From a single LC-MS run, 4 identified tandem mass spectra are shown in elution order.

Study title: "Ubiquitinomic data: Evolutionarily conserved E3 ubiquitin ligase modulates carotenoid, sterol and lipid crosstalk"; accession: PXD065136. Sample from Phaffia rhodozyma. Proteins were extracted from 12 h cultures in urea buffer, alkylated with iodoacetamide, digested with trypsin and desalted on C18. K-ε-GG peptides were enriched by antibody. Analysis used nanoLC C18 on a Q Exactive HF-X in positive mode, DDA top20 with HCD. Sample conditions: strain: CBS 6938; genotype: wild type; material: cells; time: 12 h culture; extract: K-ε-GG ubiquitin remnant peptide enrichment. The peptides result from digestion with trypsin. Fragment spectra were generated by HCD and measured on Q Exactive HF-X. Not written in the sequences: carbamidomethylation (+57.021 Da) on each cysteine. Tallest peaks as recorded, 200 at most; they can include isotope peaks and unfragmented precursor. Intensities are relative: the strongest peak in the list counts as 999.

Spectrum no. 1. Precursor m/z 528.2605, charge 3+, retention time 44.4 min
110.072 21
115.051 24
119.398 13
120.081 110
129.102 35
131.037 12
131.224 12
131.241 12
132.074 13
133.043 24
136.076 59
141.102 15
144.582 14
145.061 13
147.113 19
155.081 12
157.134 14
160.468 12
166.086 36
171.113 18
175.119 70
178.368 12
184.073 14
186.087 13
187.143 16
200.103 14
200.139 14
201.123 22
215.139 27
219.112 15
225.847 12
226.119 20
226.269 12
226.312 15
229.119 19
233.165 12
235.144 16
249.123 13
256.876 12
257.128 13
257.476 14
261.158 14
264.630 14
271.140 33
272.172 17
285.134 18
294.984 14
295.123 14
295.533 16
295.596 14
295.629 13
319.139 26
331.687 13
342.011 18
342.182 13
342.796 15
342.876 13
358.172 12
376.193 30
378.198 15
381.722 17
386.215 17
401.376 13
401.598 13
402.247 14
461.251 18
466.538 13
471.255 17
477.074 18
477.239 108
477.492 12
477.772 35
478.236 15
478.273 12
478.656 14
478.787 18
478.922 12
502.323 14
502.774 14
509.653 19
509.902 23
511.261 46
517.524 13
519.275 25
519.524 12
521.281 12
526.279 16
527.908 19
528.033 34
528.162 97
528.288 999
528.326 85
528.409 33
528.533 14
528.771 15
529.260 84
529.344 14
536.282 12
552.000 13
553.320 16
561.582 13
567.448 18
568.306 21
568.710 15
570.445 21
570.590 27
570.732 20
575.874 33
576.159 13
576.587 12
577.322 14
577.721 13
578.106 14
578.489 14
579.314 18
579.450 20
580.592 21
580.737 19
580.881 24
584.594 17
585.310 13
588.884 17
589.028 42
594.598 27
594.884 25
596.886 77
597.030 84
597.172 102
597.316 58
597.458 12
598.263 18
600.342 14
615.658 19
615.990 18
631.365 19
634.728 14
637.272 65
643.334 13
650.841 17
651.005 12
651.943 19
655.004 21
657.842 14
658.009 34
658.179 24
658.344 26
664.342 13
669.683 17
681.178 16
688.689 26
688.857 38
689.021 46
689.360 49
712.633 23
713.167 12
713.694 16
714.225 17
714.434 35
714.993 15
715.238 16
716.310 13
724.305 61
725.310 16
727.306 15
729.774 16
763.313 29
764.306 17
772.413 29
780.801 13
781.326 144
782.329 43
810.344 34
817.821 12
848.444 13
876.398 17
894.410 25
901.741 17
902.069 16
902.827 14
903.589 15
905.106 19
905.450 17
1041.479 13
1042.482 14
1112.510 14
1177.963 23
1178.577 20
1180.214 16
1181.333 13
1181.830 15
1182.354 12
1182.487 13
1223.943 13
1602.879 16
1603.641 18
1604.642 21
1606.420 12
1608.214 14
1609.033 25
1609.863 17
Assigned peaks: immonium F at 120.08 | immonium C(cam) at 133.04 | y1 at 175.12 | a2 at 201.12 | b2 at 229.12 | y5++ at 319.14 | y3 at 376.19 | K(+114.04)AF internal at 461.25 | b3 at 471.26 | y4 at 477.24 | y5 at 637.27 | y6 at 724.31 | y6 iso1 at 725.31 | y7-H2O at 763.31 | y7-NH3 at 764.31 | y7 at 781.33 | y7 iso1 at 782.33 | y8-H2O at 876.40 | y8 at 894.41 | y9 at 1041.48 | y9 iso1 at 1042.48 | y10 at 1112.51
Match: IDK(+114.04)AFLGSCTNSR
Match confidence: very high

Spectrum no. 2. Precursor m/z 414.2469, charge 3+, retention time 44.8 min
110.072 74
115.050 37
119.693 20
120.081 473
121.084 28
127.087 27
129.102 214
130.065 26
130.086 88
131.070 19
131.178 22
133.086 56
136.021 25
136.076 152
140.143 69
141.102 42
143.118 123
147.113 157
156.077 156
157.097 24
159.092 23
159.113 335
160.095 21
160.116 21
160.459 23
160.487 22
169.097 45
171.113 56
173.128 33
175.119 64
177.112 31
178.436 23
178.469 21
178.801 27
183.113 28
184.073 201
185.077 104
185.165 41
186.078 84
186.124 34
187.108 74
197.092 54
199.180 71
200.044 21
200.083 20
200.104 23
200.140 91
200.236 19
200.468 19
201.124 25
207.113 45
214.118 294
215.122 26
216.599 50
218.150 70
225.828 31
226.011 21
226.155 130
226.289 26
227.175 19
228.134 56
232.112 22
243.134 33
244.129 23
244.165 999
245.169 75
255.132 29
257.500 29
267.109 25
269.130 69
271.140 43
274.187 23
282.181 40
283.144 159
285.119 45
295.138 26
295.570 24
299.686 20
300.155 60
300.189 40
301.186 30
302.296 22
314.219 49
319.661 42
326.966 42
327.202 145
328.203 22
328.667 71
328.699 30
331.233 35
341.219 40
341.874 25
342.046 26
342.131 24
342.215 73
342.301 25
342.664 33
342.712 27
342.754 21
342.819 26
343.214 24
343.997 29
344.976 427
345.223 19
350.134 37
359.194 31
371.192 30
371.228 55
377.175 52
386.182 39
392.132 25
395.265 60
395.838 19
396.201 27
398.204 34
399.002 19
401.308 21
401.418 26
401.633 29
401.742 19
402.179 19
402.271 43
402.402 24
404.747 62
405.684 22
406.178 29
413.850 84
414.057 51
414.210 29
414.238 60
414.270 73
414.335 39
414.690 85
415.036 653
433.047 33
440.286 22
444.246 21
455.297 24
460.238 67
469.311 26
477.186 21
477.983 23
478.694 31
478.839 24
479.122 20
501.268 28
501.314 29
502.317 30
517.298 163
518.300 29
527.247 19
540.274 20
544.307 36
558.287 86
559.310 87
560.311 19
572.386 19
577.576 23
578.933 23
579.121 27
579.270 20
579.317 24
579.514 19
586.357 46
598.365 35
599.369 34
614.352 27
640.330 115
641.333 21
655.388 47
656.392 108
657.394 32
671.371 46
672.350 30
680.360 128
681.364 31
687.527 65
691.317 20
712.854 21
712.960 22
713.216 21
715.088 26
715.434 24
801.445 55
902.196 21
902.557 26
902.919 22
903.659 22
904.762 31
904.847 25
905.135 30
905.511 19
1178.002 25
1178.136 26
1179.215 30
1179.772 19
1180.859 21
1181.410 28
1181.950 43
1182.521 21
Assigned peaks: y1-H2O at 129.10 | y1-NH3 at 130.09 | y1 at 147.11 | a2 at 186.12 | b2-NH3 at 197.09 | b2 at 214.12 | b2 iso1 at 215.12 | y2-H2O at 226.16 | y2 at 244.17 | y2 iso1 at 245.17 | b3 at 327.20 | b3 iso1 at 328.20 | NLI internal at 341.22 | y3 at 359.19 | b4 at 440.29 | IK(+114.04)V internal at 455.30 | y4 at 460.24 | LIK(+114.04) internal at 469.31 | K(+114.04)VTD internal at 558.29 | y5 at 559.31 | y5 iso1 at 560.31 | y6 at 801.45
Match: VNLIK(+114.04)VTDPK
Match confidence: very high
Probably co-isolated: GLGPNLVR [z=2] - b2 at 171.11 | y1 at 175.12 | b3 at 228.13 | y2 at 274.19 | y4 at 501.31 | y5 at 598.37 | y6 at 655.39

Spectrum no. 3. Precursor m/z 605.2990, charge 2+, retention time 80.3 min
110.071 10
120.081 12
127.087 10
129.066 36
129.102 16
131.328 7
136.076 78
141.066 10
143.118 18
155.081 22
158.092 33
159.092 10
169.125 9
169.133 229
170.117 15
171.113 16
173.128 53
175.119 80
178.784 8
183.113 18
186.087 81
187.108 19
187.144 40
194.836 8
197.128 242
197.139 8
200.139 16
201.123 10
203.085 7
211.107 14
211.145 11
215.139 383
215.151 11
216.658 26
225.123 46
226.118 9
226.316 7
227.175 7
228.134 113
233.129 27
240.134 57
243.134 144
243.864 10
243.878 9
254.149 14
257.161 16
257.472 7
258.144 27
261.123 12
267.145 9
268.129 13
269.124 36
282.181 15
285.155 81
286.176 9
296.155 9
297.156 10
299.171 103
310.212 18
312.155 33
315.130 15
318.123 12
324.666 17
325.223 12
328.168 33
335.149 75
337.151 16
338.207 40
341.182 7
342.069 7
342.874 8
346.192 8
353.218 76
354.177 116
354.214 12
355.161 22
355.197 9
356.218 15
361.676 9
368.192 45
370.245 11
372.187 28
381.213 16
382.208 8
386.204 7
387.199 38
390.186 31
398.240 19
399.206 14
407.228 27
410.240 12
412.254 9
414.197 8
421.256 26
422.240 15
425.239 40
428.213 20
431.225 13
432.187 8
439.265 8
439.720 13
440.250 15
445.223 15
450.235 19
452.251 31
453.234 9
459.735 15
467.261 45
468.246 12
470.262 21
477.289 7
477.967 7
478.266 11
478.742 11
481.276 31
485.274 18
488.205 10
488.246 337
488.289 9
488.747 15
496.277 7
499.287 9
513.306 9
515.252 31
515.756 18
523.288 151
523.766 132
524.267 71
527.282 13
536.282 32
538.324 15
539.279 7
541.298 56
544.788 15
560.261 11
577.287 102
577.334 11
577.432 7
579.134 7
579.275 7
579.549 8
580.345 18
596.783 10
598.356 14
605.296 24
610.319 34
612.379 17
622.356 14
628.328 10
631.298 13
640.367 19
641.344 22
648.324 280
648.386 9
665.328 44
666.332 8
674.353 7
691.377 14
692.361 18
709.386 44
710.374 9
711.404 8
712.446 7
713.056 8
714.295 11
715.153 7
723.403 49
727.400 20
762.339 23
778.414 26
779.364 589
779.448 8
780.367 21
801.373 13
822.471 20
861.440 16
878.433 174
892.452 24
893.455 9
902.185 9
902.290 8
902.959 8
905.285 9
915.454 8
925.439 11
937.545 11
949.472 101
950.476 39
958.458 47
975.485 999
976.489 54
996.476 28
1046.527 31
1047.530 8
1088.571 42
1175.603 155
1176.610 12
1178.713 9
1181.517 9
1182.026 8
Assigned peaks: immonium F at 120.08 | immonium Y at 136.08 | y1-NH3 at 158.09 | y1 at 175.12 | a2 at 233.13 | y2-NH3 at 257.16 | b2 at 261.12 | y3 at 421.26 | b4 at 432.19 | y9-NH3++ at 515.25 | y9-NH3++ iso1 at 515.76 | y9++ at 523.77 | y9++ iso1 at 524.27 | y4 at 536.28 | precursor-NH3++ at 596.78 | precursor++ at 605.30 | y5 at 665.33 | y5 iso1 at 666.33 | y6 at 778.41 | y7 at 892.45 | y7 iso1 at 893.46 | y8 at 949.47 | y8 iso1 at 950.48 | y9 at 1046.53 | y9 iso1 at 1047.53
Match: YPGNLEDFVR
Match confidence: high
Probably co-isolated: TIAFIYDPDR [z=2] - b2 at 215.14 | b3 at 286.18 | y3 at 387.20 | y7 at 925.44 | y8 at 996.48

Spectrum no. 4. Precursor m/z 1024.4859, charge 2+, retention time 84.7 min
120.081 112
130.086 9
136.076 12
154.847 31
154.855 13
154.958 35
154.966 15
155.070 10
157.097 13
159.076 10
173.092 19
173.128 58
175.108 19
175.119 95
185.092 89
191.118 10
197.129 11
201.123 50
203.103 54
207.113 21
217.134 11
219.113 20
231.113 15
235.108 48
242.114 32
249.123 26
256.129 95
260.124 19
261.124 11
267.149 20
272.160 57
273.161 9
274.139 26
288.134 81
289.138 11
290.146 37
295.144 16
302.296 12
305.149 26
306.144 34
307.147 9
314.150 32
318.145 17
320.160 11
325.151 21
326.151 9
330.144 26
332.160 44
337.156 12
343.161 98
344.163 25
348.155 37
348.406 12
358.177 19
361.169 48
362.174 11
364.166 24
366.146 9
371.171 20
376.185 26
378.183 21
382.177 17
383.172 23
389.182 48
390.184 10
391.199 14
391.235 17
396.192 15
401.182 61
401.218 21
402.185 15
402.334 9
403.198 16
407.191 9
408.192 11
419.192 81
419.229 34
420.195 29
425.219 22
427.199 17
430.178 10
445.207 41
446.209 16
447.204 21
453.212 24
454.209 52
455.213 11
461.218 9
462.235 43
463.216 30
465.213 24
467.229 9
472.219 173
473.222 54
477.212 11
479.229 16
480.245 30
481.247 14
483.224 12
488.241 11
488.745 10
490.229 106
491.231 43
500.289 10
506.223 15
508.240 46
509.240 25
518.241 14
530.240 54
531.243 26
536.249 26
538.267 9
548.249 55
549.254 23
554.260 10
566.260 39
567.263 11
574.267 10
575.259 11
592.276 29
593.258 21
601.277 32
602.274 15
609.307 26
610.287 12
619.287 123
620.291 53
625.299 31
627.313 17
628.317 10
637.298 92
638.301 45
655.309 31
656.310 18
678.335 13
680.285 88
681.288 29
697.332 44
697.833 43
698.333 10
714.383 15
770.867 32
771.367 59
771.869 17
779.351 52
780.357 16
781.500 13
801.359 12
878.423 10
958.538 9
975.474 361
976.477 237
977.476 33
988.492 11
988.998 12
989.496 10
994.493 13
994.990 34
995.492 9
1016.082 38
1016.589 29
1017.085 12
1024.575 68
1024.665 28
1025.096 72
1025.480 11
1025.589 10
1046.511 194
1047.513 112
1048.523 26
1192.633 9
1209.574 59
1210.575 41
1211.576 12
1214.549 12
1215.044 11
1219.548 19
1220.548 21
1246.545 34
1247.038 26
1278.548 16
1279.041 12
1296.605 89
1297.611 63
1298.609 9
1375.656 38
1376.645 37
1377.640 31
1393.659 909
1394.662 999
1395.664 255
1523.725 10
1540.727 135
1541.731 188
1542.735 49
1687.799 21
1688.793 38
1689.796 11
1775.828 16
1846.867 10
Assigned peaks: immonium F at 120.08 | immonium Y at 136.08 | AS internal at 159.08 | TA internal at 173.09 | a2 at 175.11 | y1 at 175.12 | b2-H2O at 185.09 | PV internal at 197.13 | b2 at 203.10 | SF-CO internal at 207.11 | SF internal at 235.11 | TAS-H2O internal at 242.11 | b3-H2O at 256.13 | TAS internal at 260.12 | FF-CO internal at 267.15 | b3 at 274.14 | ASF-H2O internal at 288.13 | ASF-H2O internal iso1 at 289.14 | y2 at 290.15 | FF internal at 295.14 | ASF internal at 306.14 | ASF internal iso1 at 307.15 | FPS-H2O internal at 314.15 | PSY-H2O internal at 330.14 | FPS internal at 332.16 | b4-H2O at 343.16 | b4-H2O iso1 at 344.16 | PSY internal at 348.16 | b4 at 361.17 | b4 iso1 at 362.17 | SFF-H2O internal at 364.17 | SFF internal at 382.18 | y3-H2O at 401.18 | y3-H2O iso1 at 402.19 | TASF internal at 407.19 | y3 at 419.19 | y3 iso1 at 420.20 | ASFF internal at 453.21 | SFFP internal at 479.23 | a5 at 480.25 | a5 iso1 at 481.25 | y9++ at 488.24 | y9++ iso1 at 488.75 | b5-H2O at 490.23 | b5-H2O iso1 at 491.23 | y4 at 506.22 | b5 at 508.24 | b5 iso1 at 509.24 | y5 at 593.26 | a6 at 627.31 | a6 iso1 at 628.32 | b6-H2O at 637.30 | b6-H2O iso1 at 638.30 | b6 at 655.31 | b6 iso1 at 656.31 | y6 at 680.29 | y6 iso1 at 681.29 | y13++ at 697.33 | y13++ iso1 at 697.83 | y13++ iso2 at 698.33 | y14++ at 770.87 | y14++ iso1 at 771.37 | y14++ iso2 at 771.87 | y7 at 779.35 | y7 iso1 at 780.36 | y8 at 878.42 | y9 at 975.47 | y9 iso1 at 976.48 | y9 iso2 at 977.48 | y10 at 1046.51 | y10 iso1 at 1047.51 | y10 iso2 at 1048.52 | y11 at 1209.57 | y11 iso1 at 1210.58 | y11 iso2 at 1211.58 | y12 at 1296.61 | y12 iso1 at 1297.61 | y12 iso2 at 1298.61 | y13-H2O at 1375.66 | y13 at 1393.66 | y13 iso1 at 1394.66 | y13 iso2 at 1395.66 | y14 at 1540.73 | y14 iso1 at 1541.73 | y14 iso2 at 1542.74 | y15 at 1687.80 | y15 iso1 at 1688.79 | y15 iso2 at 1689.80
Match: TTASFFPSYAPVVSSSEDR
Match confidence: very high